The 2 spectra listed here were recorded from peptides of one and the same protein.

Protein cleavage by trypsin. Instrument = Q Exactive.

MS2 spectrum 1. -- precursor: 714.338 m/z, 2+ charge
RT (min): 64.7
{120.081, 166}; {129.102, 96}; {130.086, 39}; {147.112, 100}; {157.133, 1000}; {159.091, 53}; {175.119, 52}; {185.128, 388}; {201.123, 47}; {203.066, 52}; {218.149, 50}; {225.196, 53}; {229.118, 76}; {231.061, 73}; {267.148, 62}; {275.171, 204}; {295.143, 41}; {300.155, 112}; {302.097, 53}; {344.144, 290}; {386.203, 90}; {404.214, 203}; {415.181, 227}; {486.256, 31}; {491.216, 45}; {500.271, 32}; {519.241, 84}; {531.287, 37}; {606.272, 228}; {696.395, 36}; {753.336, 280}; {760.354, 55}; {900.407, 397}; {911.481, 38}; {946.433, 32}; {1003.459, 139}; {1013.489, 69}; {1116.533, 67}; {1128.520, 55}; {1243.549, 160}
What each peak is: [(147.112, "y1 +K"), (218.149, "y2 +A"), (275.171, "y3 +G"), (404.214, "y4 +E"), (519.241, "y5 +D"), (606.272, "y6 +S"), (753.336, "y7 +F"), (900.407, "y8 +F"), (1013.489, "y9 +I"), (1128.520, "y10 +D"), (1243.549, "y11 +D"), (185.128, "b2 +AI"), (300.155, "b3 +D"), (415.181, "b4 +D"), (129.102, "y1-H2O"), (130.086, "y1-NH3"), (201.123, "y2-NH3"), (386.203, "y4-H2O"), (157.133, "a2"), (203.066, "int(SD)"), (229.118, "int(ID)"), (231.061, "int(DD)"), (267.148, "int(FF-CO)"), (295.143, "int(FF)"), (302.097, "int(DEG)"), (344.144, "int(IDD)"), (491.216, "int(DDIF)"), (120.081, "imm F")]
Suggested sequence: AIDDIFFSDEGAK
Estimated probability: 0.99
Further peaks fit a co-eluting peptide: KDEIPLAGSIIGWNDQVER (3+), giving y1 175.119, b4 486.256, y4 531.287, b6 696.395, y6 760.354, b9 911.481, y7 946.433, y8 1003.459

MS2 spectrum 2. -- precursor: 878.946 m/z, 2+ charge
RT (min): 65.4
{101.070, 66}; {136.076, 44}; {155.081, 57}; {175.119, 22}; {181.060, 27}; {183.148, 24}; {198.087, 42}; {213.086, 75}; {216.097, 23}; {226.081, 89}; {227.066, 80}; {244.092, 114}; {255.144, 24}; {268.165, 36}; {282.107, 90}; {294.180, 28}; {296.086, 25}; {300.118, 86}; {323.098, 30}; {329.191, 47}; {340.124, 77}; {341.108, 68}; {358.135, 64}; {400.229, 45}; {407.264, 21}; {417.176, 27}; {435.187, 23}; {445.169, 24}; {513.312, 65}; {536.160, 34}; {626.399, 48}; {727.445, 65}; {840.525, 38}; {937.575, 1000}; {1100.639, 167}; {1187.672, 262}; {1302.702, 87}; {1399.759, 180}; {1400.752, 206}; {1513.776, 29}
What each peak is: [(175.119, "y1 +R"), (329.191, "y3 +GP"), (400.229, "y4 +A"), (513.312, "y5 +L"), (626.399, "y6 +I"), (727.445, "y7 +T"), (840.525, "y8 +L"), (937.575, "y9 +P"), (1100.639, "y10 +Y"), (1187.672, "y11 +S"), (1302.702, "y12 +D"), (1399.759, "y13 +P"), (1513.776, "y14 +N"), (244.092, "b2 +QD"), (358.135, "b3 +N"), (255.144, "y2-NH3"), (226.081, "b2-H2O"), (227.066, "b2-NH3"), (340.124, "b3-H2O"), (341.108, "b3-NH3"), (101.070, "a1"), (216.097, "a2"), (155.081, "int(GP)"), (213.086, "int(PD)"), (282.107, "int(PDS-H2O)"), (300.118, "int(PDS)"), (136.076, "imm Y"), (1400.752, "y13 13C")]
Suggested sequence: QDNPDSYPLTILAGPR
Estimated probability: 0.99

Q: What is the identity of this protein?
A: Extracellular solute-binding protein (HMPREF9195_01649, A0AA87TEN7, Treponema medium).

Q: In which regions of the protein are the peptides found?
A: QDNPDSYPLTILAGPR (198-213), AIDDIFFSDEGAK (360-372).

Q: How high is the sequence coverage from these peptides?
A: 6% of the protein: 29 of 520 residues.